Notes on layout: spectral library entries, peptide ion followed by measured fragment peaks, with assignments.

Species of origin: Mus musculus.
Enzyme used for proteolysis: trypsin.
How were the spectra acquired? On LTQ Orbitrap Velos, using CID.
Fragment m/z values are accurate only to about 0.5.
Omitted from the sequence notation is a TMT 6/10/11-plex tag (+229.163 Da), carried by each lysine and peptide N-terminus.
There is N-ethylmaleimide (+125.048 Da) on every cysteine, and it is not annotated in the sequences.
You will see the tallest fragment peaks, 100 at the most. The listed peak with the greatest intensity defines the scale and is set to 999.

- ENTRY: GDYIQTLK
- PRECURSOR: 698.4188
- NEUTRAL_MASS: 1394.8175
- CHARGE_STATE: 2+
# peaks
pico 230.11 intens. 161
pico 287.26 intens. 64 "b1"
pico 330.18 intens. 87
pico 376.26 intens. 517 "y1"
pico 377.20 intens. 59 "y1 M+1"
pico 400.27 intens. 59
pico 402.21 intens. 924 "b2"
pico 403.16 intens. 73 "b2 M+1"
pico 474.20 intens. 94
pico 489.32 intens. 292 "y2"
pico 490.19 intens. 44 "y2 M+1"
pico 553.35 intens. 77
pico 565.24 intens. 386 "b3"
pico 566.30 intens. 48 "b3 M+1"
pico 569.79 intens. 72
pico 590.44 intens. 417 "y3"
pico 591.46 intens. 47 "y3 M+1"
pico 597.25 intens. 45
pico 610.66 intens. 48
pico 618.40 intens. 56
pico 619.68 intens. 109
pico 620.57 intens. 60
pico 639.18 intens. 72
pico 649.65 intens. 56
pico 650.32 intens. 137 "a4"
pico 651.38 intens. 104
pico 652.23 intens. 59
pico 657.41 intens. 50
pico 663.73 intens. 81
pico 666.52 intens. 72
pico 667.37 intens. 53
pico 675.63 intens. 86
pico 676.52 intens. 439
pico 677.45 intens. 147
pico 678.31 intens. 438 "b4"
pico 679.26 intens. 94 "b4 M+1"
pico 680.58 intens. 72
pico 681.69 intens. 83
pico 683.11 intens. 75
pico 684.34 intens. 88
pico 685.15 intens. 52
pico 686.20 intens. 66
pico 687.14 intens. 47
pico 689.58 intens. 663 "precursor-H2O++"
pico 690.45 intens. 66
pico 701.39 intens. 79 "y4-NH3"
pico 718.37 intens. 456 "y4"
pico 719.54 intens. 75 "y4 M+1"
pico 722.48 intens. 87
pico 723.49 intens. 44
pico 734.75 intens. 262
pico 735.85 intens. 55
pico 754.55 intens. 251
pico 778.53 intens. 63
pico 784.30 intens. 96
pico 806.43 intens. 470 "b5"
pico 807.42 intens. 45 "b5 M+1"
pico 821.59 intens. 71
pico 825.71 intens. 73
pico 826.90 intens. 46
pico 829.03 intens. 163
pico 829.81 intens. 57
pico 831.54 intens. 257 "y5"
pico 832.57 intens. 58 "y5 M+1"
pico 833.65 intens. 246
pico 834.41 intens. 152
pico 837.81 intens. 44
pico 843.88 intens. 147
pico 848.46 intens. 85
pico 862.45 intens. 47
pico 863.46 intens. 85
pico 871.48 intens. 57
pico 889.54 intens. 113
pico 907.46 intens. 301 "b6"
pico 964.68 intens. 51
pico 967.75 intens. 45
pico 969.64 intens. 53
pico 976.52 intens. 71 "y6-H2O"
pico 992.59 intens. 63
pico 994.52 intens. 999 "y6"
pico 995.59 intens. 151 "y6 M+1"
pico 996.50 intens. 49
pico 1002.60 intens. 168 "b7-H2O"
pico 1016.77 intens. 44
pico 1020.50 intens. 315 "b7"
pico 1021.51 intens. 44 "b7 M+1"
pico 1038.51 intens. 57
pico 1091.66 intens. 54 "y7-H2O"
pico 1109.69 intens. 81 "y7"
pico 1166.64 intens. 240
pico 1167.62 intens. 49
pico 1220.63 intens. 54
pico 1221.62 intens. 89
pico 1223.63 intens. 92
pico 1237.63 intens. 320
pico 1238.65 intens. 598
pico 1239.61 intens. 325
pico 1240.60 intens. 334
pico 1241.61 intens. 511
pico 1242.51 intens. 102
Confidence: confident

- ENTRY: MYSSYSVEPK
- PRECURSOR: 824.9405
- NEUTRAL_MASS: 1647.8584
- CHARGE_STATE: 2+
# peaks
pico 230.21 intens. 17
pico 319.42 intens. 13
pico 333.25 intens. 37 "a1"
pico 361.17 intens. 91 "b1"
pico 376.24 intens. 100 "y1"
pico 472.40 intens. 33
pico 473.37 intens. 890 "y2"
pico 474.36 intens. 91 "y2 M+1"
pico 475.34 intens. 15
pico 496.34 intens. 41 "a2"
pico 524.22 intens. 116 "b2"
pico 583.41 intens. 26 "a3"
pico 584.41 intens. 135 "y3-H2O"
pico 585.32 intens. 23
pico 602.37 intens. 112 "y3"
pico 611.27 intens. 80 "b3"
pico 612.41 intens. 14 "b3 M+1"
pico 670.34 intens. 16
pico 680.28 intens. 38 "b4-H2O"
pico 698.39 intens. 112 "b4"
pico 699.38 intens. 13 "b4 M+1"
pico 701.44 intens. 89 "y4"
pico 702.36 intens. 11 "y4 M+1"
pico 746.21 intens. 20
pico 747.09 intens. 26
pico 748.10 intens. 25
pico 770.50 intens. 20 "y5-H2O"
pico 787.33 intens. 15
pico 788.47 intens. 158 "y5"
pico 789.34 intens. 36 "y5 M+1"
pico 792.56 intens. 19
pico 793.63 intens. 12
pico 797.83 intens. 14
pico 798.68 intens. 10
pico 800.93 intens. 11
pico 802.07 intens. 25
pico 803.39 intens. 20
pico 804.39 intens. 13
pico 806.98 intens. 18
pico 808.03 intens. 25
pico 809.08 intens. 22
pico 810.07 intens. 70
pico 810.99 intens. 15
pico 813.26 intens. 10
pico 815.87 intens. 137 "precursor-H2O++"
pico 816.85 intens. 39
pico 833.36 intens. 42 "a5"
pico 843.45 intens. 67 "b5-H2O"
pico 861.40 intens. 127 "b5"
pico 862.47 intens. 27 "b5 M+1"
pico 863.29 intens. 14
pico 930.50 intens. 46 "b6-H2O"
pico 948.41 intens. 186 "b6"
pico 949.37 intens. 37 "b6 M+1"
pico 950.49 intens. 11
pico 951.52 intens. 106 "y6"
pico 952.47 intens. 18 "y6 M+1"
pico 1019.49 intens. 36 "a7"
pico 1020.43 intens. 13
pico 1029.42 intens. 176 "b7-H2O"
pico 1030.40 intens. 24 "b7-H2O M+1"
pico 1031.41 intens. 30
pico 1038.50 intens. 113 "y7"
pico 1039.68 intens. 13 "y7 M+1"
pico 1047.45 intens. 172 "b7"
pico 1048.38 intens. 27 "b7 M+1"
pico 1049.38 intens. 11
pico 1107.55 intens. 14
pico 1125.53 intens. 153 "y8"
pico 1126.53 intens. 28 "y8 M+1"
pico 1127.64 intens. 19
pico 1148.55 intens. 44 "a8"
pico 1149.52 intens. 11
pico 1158.65 intens. 35 "b8-H2O"
pico 1159.69 intens. 11 "b8-H2O M+1"
pico 1175.77 intens. 21
pico 1176.51 intens. 999 "b8"
pico 1177.49 intens. 154 "b8 M+1"
pico 1178.45 intens. 113
pico 1273.49 intens. 15
pico 1288.63 intens. 206 "y9"
pico 1289.63 intens. 23 "y9 M+1"
pico 1290.59 intens. 20
pico 1291.64 intens. 23
pico 1419.63 intens. 69
pico 1476.80 intens. 24
pico 1490.72 intens. 56
pico 1491.62 intens. 109
pico 1492.68 intens. 80
pico 1493.67 intens. 108
pico 1494.69 intens. 157
pico 1495.74 intens. 41
pico 1496.70 intens. 22
Confidence: confident

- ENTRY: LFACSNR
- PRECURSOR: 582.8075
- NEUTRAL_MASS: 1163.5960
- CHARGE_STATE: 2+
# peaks
pico 175.03 intens. 72 "y1"
pico 188.16 intens. 27
pico 201.15 intens. 27
pico 230.19 intens. 386
pico 248.16 intens. 44
pico 255.06 intens. 49
pico 272.13 intens. 51 "y2-NH3"
pico 315.19 intens. 204 "a1"
pico 324.12 intens. 27
pico 342.19 intens. 93
pico 343.23 intens. 381 "b1"
pico 359.21 intens. 37
pico 376.25 intens. 222 "y3"
pico 377.26 intens. 28 "y3 M+1"
pico 393.23 intens. 29
pico 456.84 intens. 45
pico 462.39 intens. 64 "a2"
pico 489.37 intens. 153
pico 490.32 intens. 360 "b2"
pico 491.31 intens. 31 "b2 M+1"
pico 494.51 intens. 68
pico 495.56 intens. 34
pico 503.28 intens. 319
pico 514.16 intens. 84
pico 533.32 intens. 35 "a3"
pico 546.60 intens. 58
pico 552.05 intens. 95
pico 553.04 intens. 52
pico 556.58 intens. 35
pico 558.84 intens. 86
pico 560.14 intens. 67
pico 561.58 intens. 690
pico 564.85 intens. 121
pico 565.73 intens. 145
pico 566.78 intens. 30
pico 567.86 intens. 177
pico 569.02 intens. 37
pico 570.23 intens. 97
pico 571.72 intens. 89
pico 572.36 intens. 234
pico 573.72 intens. 305 "precursor-H2O++"
pico 574.32 intens. 916
pico 575.27 intens. 27
pico 576.88 intens. 35
pico 590.47 intens. 36
pico 599.91 intens. 72
pico 604.43 intens. 125 "y4"
pico 605.20 intens. 35
pico 605.81 intens. 32
pico 607.56 intens. 48
pico 608.34 intens. 42
pico 609.18 intens. 26
pico 614.08 intens. 210
pico 614.89 intens. 34
pico 630.36 intens. 83
pico 636.61 intens. 27
pico 642.93 intens. 38
pico 644.39 intens. 32
pico 645.63 intens. 34
pico 651.86 intens. 88
pico 652.79 intens. 46
pico 673.50 intens. 33
pico 675.28 intens. 281 "y5"
pico 676.34 intens. 31 "y5 M+1"
pico 694.45 intens. 31
pico 699.29 intens. 30
pico 700.92 intens. 27
pico 708.84 intens. 28
pico 735.04 intens. 28
pico 757.55 intens. 27
pico 761.41 intens. 76 "a4"
pico 770.88 intens. 94
pico 771.52 intens. 28
pico 788.28 intens. 27
pico 789.38 intens. 455 "b4"
pico 796.47 intens. 26
pico 805.28 intens. 46 "y6-NH3"
pico 822.35 intens. 999 "y6"
pico 823.29 intens. 61 "y6 M+1"
pico 848.23 intens. 51
pico 858.42 intens. 52 "b5-H2O"
pico 876.42 intens. 305 "b5"
pico 893.47 intens. 68
pico 899.14 intens. 27
pico 920.49 intens. 49
pico 921.70 intens. 40
pico 935.40 intens. 287
pico 936.44 intens. 33
pico 962.57 intens. 94
pico 972.41 intens. 65 "b6-H2O"
pico 989.42 intens. 47
pico 990.44 intens. 489 "b6"
pico 991.39 intens. 93 "b6 M+1"
pico 992.39 intens. 47
pico 1006.47 intens. 290
pico 1007.44 intens. 553
pico 1008.39 intens. 464
pico 1009.40 intens. 388
pico 1010.44 intens. 509
pico 1011.46 intens. 47
Confidence: confident

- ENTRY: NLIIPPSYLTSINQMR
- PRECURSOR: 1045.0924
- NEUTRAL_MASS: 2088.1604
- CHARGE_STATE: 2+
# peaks
pico 344.26 intens. 68 "b1"
pico 345.28 intens. 16
pico 429.32 intens. 51 "a2"
pico 430.35 intens. 13
pico 457.27 intens. 163 "b2"
pico 458.29 intens. 66 "b2 M+1"
pico 542.62 intens. 28
pico 543.48 intens. 17
pico 553.39 intens. 12
pico 569.68 intens. 34
pico 570.36 intens. 315 "b3"
pico 571.42 intens. 151 "b3 M+1"
pico 655.37 intens. 29
pico 656.49 intens. 12
pico 682.40 intens. 13
pico 683.38 intens. 283 "b4"
pico 684.43 intens. 230
pico 685.40 intens. 24
pico 703.75 intens. 35 "y12++"
pico 819.54 intens. 13
pico 829.58 intens. 15
pico 850.60 intens. 25
pico 874.48 intens. 11
pico 883.89 intens. 11
pico 897.23 intens. 12
pico 949.90 intens. 12
pico 958.38 intens. 14
pico 959.70 intens. 12
pico 961.77 intens. 15
pico 962.50 intens. 11
pico 963.44 intens. 18
pico 970.17 intens. 14
pico 981.44 intens. 12
pico 987.55 intens. 14
pico 998.53 intens. 18
pico 1001.36 intens. 17
pico 1002.31 intens. 18
pico 1003.69 intens. 18
pico 1008.75 intens. 13
pico 1010.52 intens. 33
pico 1013.04 intens. 120
pico 1014.07 intens. 48
pico 1020.65 intens. 11
pico 1023.25 intens. 17
pico 1024.39 intens. 17
pico 1025.10 intens. 19
pico 1029.90 intens. 21
pico 1031.32 intens. 23
pico 1036.95 intens. 38
pico 1038.04 intens. 14
pico 1082.87 intens. 22
pico 1085.75 intens. 40
pico 1086.92 intens. 12
pico 1109.66 intens. 24 "b8-H2O"
pico 1119.65 intens. 14
pico 1120.62 intens. 34
pico 1123.71 intens. 14
pico 1125.59 intens. 15
pico 1133.21 intens. 56
pico 1134.16 intens. 18
pico 1136.93 intens. 26
pico 1170.80 intens. 22
pico 1176.42 intens. 32
pico 1183.01 intens. 13
pico 1184.22 intens. 12
pico 1208.30 intens. 18
pico 1212.46 intens. 13
pico 1224.30 intens. 13
pico 1236.57 intens. 12
pico 1238.52 intens. 13
pico 1240.95 intens. 25
pico 1247.88 intens. 14
pico 1257.55 intens. 11
pico 1269.41 intens. 11
pico 1275.87 intens. 11
pico 1304.82 intens. 13
pico 1309.57 intens. 26 "y11"
pico 1310.62 intens. 27 "y11 M+1"
pico 1312.89 intens. 15
pico 1350.07 intens. 80
pico 1351.10 intens. 18
pico 1389.57 intens. 44 "y12-NH3"
pico 1390.67 intens. 28 "y12-NH3 M+1"
pico 1406.58 intens. 485 "y12"
pico 1407.58 intens. 999
pico 1408.66 intens. 196
pico 1409.70 intens. 45
pico 1451.12 intens. 11
pico 1502.68 intens. 13
pico 1519.75 intens. 107 "y13"
pico 1520.67 intens. 199
pico 1521.75 intens. 42
pico 1522.84 intens. 25
pico 1607.53 intens. 11
pico 1632.81 intens. 23 "y14"
pico 1633.84 intens. 51
pico 1634.88 intens. 13
pico 1746.86 intens. 25
pico 1934.74 intens. 15
pico 1935.89 intens. 11
Confidence: confident

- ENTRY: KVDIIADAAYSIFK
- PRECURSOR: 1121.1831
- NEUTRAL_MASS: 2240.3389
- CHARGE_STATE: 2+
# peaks
pico 523.25 intens. 226 "y2"
pico 587.48 intens. 213 "b1"
pico 801.59 intens. 653 "b3"
pico 802.48 intens. 270 "b3 M+1"
pico 835.25 intens. 222
pico 877.53 intens. 254
pico 895.97 intens. 255
pico 914.75 intens. 316 "b4"
pico 947.02 intens. 238
pico 958.15 intens. 311
pico 992.65 intens. 225
pico 999.40 intens. 260
pico 1007.55 intens. 464
pico 1027.68 intens. 285 "b5"
pico 1028.69 intens. 637 "y7"
pico 1029.46 intens. 501
pico 1030.39 intens. 306
pico 1031.67 intens. 240
pico 1035.47 intens. 219
pico 1040.98 intens. 242
pico 1042.84 intens. 282
pico 1043.55 intens. 416
pico 1049.91 intens. 204
pico 1054.34 intens. 191
pico 1061.93 intens. 229
pico 1062.90 intens. 285
pico 1069.45 intens. 431
pico 1070.72 intens. 222 "a6"
pico 1078.99 intens. 247
pico 1081.68 intens. 374 "b6-NH3"
pico 1089.38 intens. 870
pico 1090.39 intens. 240
pico 1091.57 intens. 277
pico 1092.96 intens. 218
pico 1094.47 intens. 347
pico 1096.76 intens. 220
pico 1099.01 intens. 430 "b6"
pico 1103.50 intens. 281
pico 1106.43 intens. 222
pico 1107.21 intens. 232
pico 1109.49 intens. 220
pico 1111.82 intens. 300
pico 1112.60 intens. 317 "precursor-H2O++"
pico 1143.97 intens. 267
pico 1158.42 intens. 232
pico 1179.34 intens. 202
pico 1184.24 intens. 197
pico 1188.22 intens. 210
pico 1191.22 intens. 236
pico 1195.57 intens. 393
pico 1202.62 intens. 312
pico 1211.67 intens. 355
pico 1212.52 intens. 246
pico 1213.70 intens. 458 "b7"
pico 1214.64 intens. 999 "y9"
pico 1215.61 intens. 410 "y9 M+1"
pico 1218.76 intens. 237
pico 1229.57 intens. 209
pico 1235.83 intens. 340
pico 1239.21 intens. 288
pico 1242.31 intens. 425
pico 1248.99 intens. 283
pico 1259.26 intens. 331
pico 1264.16 intens. 212
pico 1266.89 intens. 277 "b8-H2O"
pico 1270.81 intens. 198
pico 1273.28 intens. 274
pico 1275.80 intens. 576
pico 1281.99 intens. 249
pico 1293.24 intens. 227
pico 1305.04 intens. 250
pico 1309.29 intens. 220
pico 1316.75 intens. 400
pico 1318.99 intens. 212
pico 1324.23 intens. 274
pico 1328.51 intens. 218
pico 1329.56 intens. 200
pico 1331.81 intens. 194
pico 1348.26 intens. 195
pico 1356.42 intens. 192
pico 1358.00 intens. 227
pico 1361.48 intens. 433
pico 1381.67 intens. 299
pico 1392.92 intens. 191
pico 1393.95 intens. 259
pico 1406.51 intens. 193
pico 1426.87 intens. 292
pico 1440.72 intens. 288 "y11"
pico 1441.73 intens. 861
pico 1481.67 intens. 226
pico 1533.78 intens. 252
pico 1543.40 intens. 236
pico 1556.76 intens. 306
pico 1588.84 intens. 447
pico 1594.94 intens. 218
pico 1606.68 intens. 267
pico 1655.94 intens. 286
pico 1788.12 intens. 197
pico 1800.83 intens. 284
pico 1866.74 intens. 336
Confidence: confident

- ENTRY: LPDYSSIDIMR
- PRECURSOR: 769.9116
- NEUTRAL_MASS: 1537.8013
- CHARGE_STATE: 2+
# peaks
pico 230.27 intens. 106
pico 314.25 intens. 16
pico 315.28 intens. 131 "a1"
pico 342.60 intens. 16
pico 343.28 intens. 276 "b1"
pico 376.28 intens. 26
pico 419.23 intens. 234 "y3"
pico 420.27 intens. 25 "y3 M+1"
pico 447.39 intens. 24
pico 555.34 intens. 430 "b3"
pico 556.44 intens. 33 "b3 M+1"
pico 557.54 intens. 22
pico 598.66 intens. 32
pico 599.61 intens. 16
pico 620.68 intens. 19
pico 630.88 intens. 16
pico 632.08 intens. 16
pico 634.52 intens. 16
pico 672.93 intens. 25
pico 673.57 intens. 16
pico 675.91 intens. 42
pico 692.19 intens. 20
pico 706.09 intens. 17
pico 707.09 intens. 26
pico 712.65 intens. 20
pico 713.50 intens. 28
pico 717.78 intens. 19
pico 718.47 intens. 25 "b4"
pico 719.54 intens. 20
pico 721.62 intens. 21
pico 726.75 intens. 36
pico 727.46 intens. 21
pico 730.25 intens. 20
pico 733.84 intens. 23
pico 734.47 intens. 22 "y6"
pico 735.71 intens. 28
pico 740.50 intens. 26
pico 747.01 intens. 38
pico 748.49 intens. 43
pico 749.42 intens. 43
pico 750.97 intens. 23
pico 752.32 intens. 28
pico 755.16 intens. 45
pico 755.89 intens. 35
pico 758.26 intens. 35
pico 759.17 intens. 23
pico 760.97 intens. 124 "precursor-H2O++"
pico 761.84 intens. 39
pico 778.37 intens. 21
pico 780.56 intens. 16
pico 791.92 intens. 16
pico 794.58 intens. 40
pico 797.77 intens. 17
pico 803.26 intens. 55
pico 819.47 intens. 42
pico 821.38 intens. 42 "y7"
pico 822.43 intens. 16 "y7 M+1"
pico 824.88 intens. 18
pico 836.07 intens. 33
pico 839.64 intens. 19
pico 851.43 intens. 22
pico 852.45 intens. 24
pico 861.49 intens. 23
pico 874.26 intens. 21
pico 878.20 intens. 16
pico 880.53 intens. 17
pico 892.51 intens. 28 "b6"
pico 895.86 intens. 17
pico 901.75 intens. 17
pico 907.72 intens. 66
pico 908.47 intens. 45
pico 909.59 intens. 22
pico 917.12 intens. 18
pico 922.44 intens. 25
pico 924.44 intens. 19
pico 944.44 intens. 16
pico 961.32 intens. 19
pico 966.59 intens. 21
pico 984.46 intens. 528 "y8"
pico 985.40 intens. 103 "y8 M+1"
pico 986.42 intens. 41
pico 987.30 intens. 35
pico 1005.61 intens. 39 "b7"
pico 1099.47 intens. 35 "y9"
pico 1120.51 intens. 476 "b8"
pico 1121.54 intens. 88 "b8 M+1"
pico 1122.52 intens. 46
pico 1162.54 intens. 19
pico 1178.52 intens. 25 "y10-H2O"
pico 1196.51 intens. 999 "y10"
pico 1197.51 intens. 157 "y10 M+1"
pico 1198.49 intens. 99
pico 1233.60 intens. 62 "b9"
pico 1309.68 intens. 48
pico 1364.70 intens. 62 "b10"
pico 1380.68 intens. 23
pico 1381.65 intens. 41
pico 1382.74 intens. 28
pico 1383.67 intens. 37
pico 1384.62 intens. 51
Confidence: confident